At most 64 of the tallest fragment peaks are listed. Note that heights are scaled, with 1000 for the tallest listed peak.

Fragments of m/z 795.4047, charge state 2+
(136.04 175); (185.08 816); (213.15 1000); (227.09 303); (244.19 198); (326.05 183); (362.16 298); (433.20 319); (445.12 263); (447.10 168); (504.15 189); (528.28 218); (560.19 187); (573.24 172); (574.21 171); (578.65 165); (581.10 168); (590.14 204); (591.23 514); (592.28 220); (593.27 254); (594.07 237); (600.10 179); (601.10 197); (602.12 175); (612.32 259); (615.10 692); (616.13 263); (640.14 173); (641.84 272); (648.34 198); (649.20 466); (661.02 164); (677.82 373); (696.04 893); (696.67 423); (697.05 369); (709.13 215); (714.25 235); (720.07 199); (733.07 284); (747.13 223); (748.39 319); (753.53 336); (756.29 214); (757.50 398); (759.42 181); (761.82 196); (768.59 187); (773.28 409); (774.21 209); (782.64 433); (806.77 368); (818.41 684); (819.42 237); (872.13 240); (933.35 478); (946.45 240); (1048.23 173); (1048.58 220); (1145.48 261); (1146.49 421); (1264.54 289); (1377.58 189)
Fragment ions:
185.08: a2
213.15: b2
362.16: y3
433.20: y4
504.15: y5
573.24: y6-H2O
591.23: y6
592.28: y6 isotope
818.41: y9
819.42: y9 isotope
933.35: y10
1048.58: y11
1264.54: y13
1377.58: y14
Call: VILSEDN[Deamidated]GGISAATNK, 0.95
Elemental formula: C66H112N18O27; Calculated monoisotopic mass: 1588.7944 Da; Error: +0.3 ppm; Explained intensity: 29%; Bond coverage: 9 of 15; Protein's organism: Trichodesmium erythraeum; Observed mass: 1588.795 Da; Order taken from the database: V1-I2, S4-E5, G8-I10, T14-K16

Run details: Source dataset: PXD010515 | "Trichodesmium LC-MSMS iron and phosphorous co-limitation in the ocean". Source species: Trichodesmium erythraeum IMS101. Protein digestion was performed with trypsin. Note that the instrument was Orbitrap Fusion. Expect fragment mass errors of up to 0.5 m/z.